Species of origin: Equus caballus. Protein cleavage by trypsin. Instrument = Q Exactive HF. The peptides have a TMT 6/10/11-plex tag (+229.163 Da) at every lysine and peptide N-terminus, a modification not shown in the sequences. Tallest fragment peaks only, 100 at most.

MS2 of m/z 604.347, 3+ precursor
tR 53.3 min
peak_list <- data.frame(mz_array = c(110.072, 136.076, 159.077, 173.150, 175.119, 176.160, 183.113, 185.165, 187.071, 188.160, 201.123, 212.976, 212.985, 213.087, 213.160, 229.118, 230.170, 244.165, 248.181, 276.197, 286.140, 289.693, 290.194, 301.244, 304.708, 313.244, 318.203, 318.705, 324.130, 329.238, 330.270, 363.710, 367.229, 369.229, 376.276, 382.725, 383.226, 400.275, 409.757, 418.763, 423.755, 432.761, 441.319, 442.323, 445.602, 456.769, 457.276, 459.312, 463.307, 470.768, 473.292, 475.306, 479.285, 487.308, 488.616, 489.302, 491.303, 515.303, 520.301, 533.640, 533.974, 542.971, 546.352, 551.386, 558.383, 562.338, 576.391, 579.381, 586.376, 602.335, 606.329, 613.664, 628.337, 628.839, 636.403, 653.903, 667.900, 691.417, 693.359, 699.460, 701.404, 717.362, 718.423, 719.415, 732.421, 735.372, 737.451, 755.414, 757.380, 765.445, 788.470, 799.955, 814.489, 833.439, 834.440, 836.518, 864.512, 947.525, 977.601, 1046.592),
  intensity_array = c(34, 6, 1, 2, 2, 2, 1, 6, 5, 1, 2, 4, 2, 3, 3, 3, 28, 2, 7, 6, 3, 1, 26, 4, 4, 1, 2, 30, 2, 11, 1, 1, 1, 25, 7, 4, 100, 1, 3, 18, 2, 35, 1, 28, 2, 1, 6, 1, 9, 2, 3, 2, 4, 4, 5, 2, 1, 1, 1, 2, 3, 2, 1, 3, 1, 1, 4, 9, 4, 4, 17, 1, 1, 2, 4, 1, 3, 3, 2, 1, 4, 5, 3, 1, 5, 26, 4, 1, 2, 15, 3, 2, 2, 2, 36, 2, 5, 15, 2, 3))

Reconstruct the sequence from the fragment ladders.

The 3+ precursor ion, m/z 604.347, has neutral mass 1810.019 Da.

y series, read from the C-terminus, beginning at water plus a proton (19.018):
y(n) 606.329: +587.311 = a gap that this step does not resolve
y(n) 735.372: +129.043 = E
y(n) 834.440: +99.068 = V
y(n) 947.525: +113.085 = L/I
y(n) 1046.592: +99.067 = V
Last y ion to MH+: 764.43 = a gap that this step does not resolve

From a start of one proton (1.007), the b ions read from the N-terminal end:
b1 329.238: +328.231 = V with the terminal +229.16
b2 442.323: +113.085 = L/I
b3 579.381: +137.058 = H
b4 636.403: +57.022 = G
b5 765.445: +129.042 = E
b6 864.512: +99.067 = V
b7 977.601: +113.089 = L/I

Together the steps give VLHGEVLVE{587.311}, with each open stretch written as its mass. L is written for L/I.

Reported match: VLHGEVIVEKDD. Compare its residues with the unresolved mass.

587.311 Da is K(tmt)DD, whose residues add up to 587.312.
Calculated mass 1810.024 Da; observed 1810.019 Da.

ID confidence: very strong, 99%
Ion assignments: 606.329 y3; 735.372 y4; 834.440 y5; 947.525 y6; 1046.592 y7; 329.238 b1; 442.323 b2; 579.381 b3; 290.194 b3^2+; 636.403 b4; 318.705 b4^2+; 765.445 b5; 383.226 b5^2+; 864.512 b6; 432.761 b6^2+; 977.601 b7; 489.302 b7^2+; 717.362 y4-18; 423.755 b6-18^2+; 301.244 a1; 551.386 a3; 737.451 a5; 836.518 a6; 159.077 int GE-28; 185.165 int VI-28; 187.071 int GE; 201.123 int EV-28; 213.160 int VI; 229.118 int EV; 286.140 int GEV; 324.130 int HGE; 459.312 int EK-28; 473.292 int KD; 487.308 int EK; 586.376 int VEK; 602.335 int EKD; 699.460 int IVEK; 701.404 int VEKD; 110.072 H immonium; 230.170 whole tag